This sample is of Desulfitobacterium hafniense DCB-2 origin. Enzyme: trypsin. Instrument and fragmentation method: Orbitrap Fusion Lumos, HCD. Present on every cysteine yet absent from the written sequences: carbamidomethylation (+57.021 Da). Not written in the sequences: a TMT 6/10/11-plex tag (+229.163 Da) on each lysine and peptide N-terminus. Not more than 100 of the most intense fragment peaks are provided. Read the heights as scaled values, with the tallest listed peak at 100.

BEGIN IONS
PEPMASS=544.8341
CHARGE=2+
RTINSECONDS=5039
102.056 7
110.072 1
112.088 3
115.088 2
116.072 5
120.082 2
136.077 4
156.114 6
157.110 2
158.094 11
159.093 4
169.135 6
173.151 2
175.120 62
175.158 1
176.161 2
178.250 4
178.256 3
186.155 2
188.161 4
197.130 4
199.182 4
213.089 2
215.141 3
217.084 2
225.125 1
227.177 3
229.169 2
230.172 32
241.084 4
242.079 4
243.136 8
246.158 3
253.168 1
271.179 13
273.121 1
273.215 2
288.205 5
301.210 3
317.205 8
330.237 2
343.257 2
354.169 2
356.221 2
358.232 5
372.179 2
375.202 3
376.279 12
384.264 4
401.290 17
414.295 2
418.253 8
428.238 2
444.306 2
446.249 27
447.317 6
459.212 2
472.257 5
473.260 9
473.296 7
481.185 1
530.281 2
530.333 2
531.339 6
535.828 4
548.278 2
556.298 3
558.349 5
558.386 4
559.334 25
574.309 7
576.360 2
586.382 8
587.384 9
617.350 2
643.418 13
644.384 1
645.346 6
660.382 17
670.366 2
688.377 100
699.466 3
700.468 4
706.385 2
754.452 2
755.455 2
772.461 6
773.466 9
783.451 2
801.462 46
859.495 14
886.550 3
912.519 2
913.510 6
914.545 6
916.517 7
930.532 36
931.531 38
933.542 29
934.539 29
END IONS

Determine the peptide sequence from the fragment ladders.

The precursor sits at m/z 544.8341 with charge 2+, so the neutral mass is 1087.654 Da.

y ladder as read from the C-terminus, with water plus a proton (19.018) as the base:
y1 175.120: +156.102 = R
y2 288.205: +113.085 = L/I
y3 401.290: +113.085 = L/I
y4 530.333: +129.043 = E
y5 643.418: +113.085 = L/I
y6 772.461: +129.043 = E
Between the last y ion and the whole peptide (MH+): 316.20 = S with the terminal +229.16

b ladder from the N-terminus, baseline proton = 1.007:
b1 317.205: +316.198 = S with the terminal +229.16
b2 446.249: +129.044 = E
b3 559.334: +113.085 = L/I
b4 688.377: +129.043 = E
b5 801.462: +113.085 = L/I
b6 914.545: +113.083 = L/I
Mass difference, last b ion to MH+ minus H2O: 156.11 = R

Matched peptide: SELELLR. Calculated mass: 1087.644 Da. The mass differences alone cannot distinguish L from I.

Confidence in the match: 99%
Peak identities: imm(E) (102.056) | imm(R-17) (112.088) | y1-18 (157.110) | y1-17 (158.094) | y1 (175.120) | internal LL-28 (199.182) | internal EL-28 (215.141) | internal EL-18 (225.125) | internal LL (227.177) | cleaved tag (230.172) | internal EL (243.136) | y2-17 (271.179) | y2 (288.205) | b1 (317.205) | internal ELE-18 (354.169) | internal LEL (356.221) | internal ELE (372.179) | y3-17 (384.264) | y3 (401.290) | a2 (418.253) | b2-18 (428.238) | b2 (446.249) | y4 (530.333) | a3 (531.339) | p-18(2+) (535.828) | b3 (559.334) | y5 (643.418) | a4 (660.382) | b4-18 (670.366) | b4 (688.377) | y6-18 (754.452) | y6 (772.461) | a5 (773.466) | b5-18 (783.451) | b5 (801.462) | a6 (886.550) | b6 (914.545)